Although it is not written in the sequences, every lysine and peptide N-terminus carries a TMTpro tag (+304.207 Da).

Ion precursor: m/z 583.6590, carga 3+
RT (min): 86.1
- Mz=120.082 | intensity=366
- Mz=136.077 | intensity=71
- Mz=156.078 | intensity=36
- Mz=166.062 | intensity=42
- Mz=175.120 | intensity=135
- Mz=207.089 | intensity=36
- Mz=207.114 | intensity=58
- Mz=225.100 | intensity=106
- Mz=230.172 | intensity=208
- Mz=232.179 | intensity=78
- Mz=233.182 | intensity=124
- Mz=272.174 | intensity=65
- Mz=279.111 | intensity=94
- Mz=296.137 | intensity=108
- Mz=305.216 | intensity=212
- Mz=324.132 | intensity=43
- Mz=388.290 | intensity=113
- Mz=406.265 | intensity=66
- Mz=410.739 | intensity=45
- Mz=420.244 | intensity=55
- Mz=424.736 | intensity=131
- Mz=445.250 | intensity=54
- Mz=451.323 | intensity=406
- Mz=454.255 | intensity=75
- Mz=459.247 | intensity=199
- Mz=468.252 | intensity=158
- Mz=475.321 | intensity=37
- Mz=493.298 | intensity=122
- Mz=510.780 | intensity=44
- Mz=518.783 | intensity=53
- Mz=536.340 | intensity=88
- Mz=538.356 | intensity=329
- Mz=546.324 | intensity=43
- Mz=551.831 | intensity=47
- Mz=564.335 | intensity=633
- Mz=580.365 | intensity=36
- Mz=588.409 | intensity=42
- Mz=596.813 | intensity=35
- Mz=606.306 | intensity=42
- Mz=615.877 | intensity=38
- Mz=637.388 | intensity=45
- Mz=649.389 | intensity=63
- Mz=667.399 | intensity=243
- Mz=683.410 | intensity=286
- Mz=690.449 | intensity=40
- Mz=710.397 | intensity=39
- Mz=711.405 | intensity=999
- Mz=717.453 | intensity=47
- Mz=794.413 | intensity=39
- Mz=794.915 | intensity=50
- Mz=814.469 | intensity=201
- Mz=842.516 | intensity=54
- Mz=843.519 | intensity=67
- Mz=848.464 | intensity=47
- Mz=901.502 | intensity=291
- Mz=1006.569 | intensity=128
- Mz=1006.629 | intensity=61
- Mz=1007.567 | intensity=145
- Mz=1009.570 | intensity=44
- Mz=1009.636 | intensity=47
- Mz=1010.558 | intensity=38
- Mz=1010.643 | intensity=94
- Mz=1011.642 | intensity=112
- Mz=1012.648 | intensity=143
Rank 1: TSAFHSFESK [99%]
Mods: only the fixed ones
Error: +9.2 ppm
Share of listed intensity explained: 64%
Bonds covered: 9 of 9
Neutral mass: 1747.955 Da
Marked peaks:
ion	m/z
immonium F	120.082
internal-HS-H2O	207.089
internal-HS	225.100
cleaved tag	305.216
b1	406.265
b5++	424.736
y1	451.323
b6-H2O++	459.247
b6++	468.252
b2	493.298
y6-H2O++	510.780
a3	536.340
y2	538.356
b3-H2O	546.324
b3	564.335
b8++	606.306
y3-H2O	649.389
y3	667.399
a4	683.410
b4	711.405
y4	814.469
b5	848.464
y5	901.502

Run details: Origin (species): Mus musculus. The study examines how protein solubility changes in the mouse hippocampus during aging, profiling soluble and insoluble protein fractions. Samples from different ages and fractions were labelled with 18-plex TMT, pooled, and fractionated by basic pH reverse phase chromatography, so each run holds all conditions. Hippocampal tissue fractions run on short gels, in-gel trypsin digestion, TMT18-plex labelling, pooled, basic pH RP fractionation, nano C18 90 min gradient LC-MS/MS on Orbitrap Exploris 480, data-dependent HCD. Sample details: run type: fraction series; material: hippocampus; fraction: 6. Enzyme: trypsin. Acquired on Orbitrap Exploris 480 with HCD.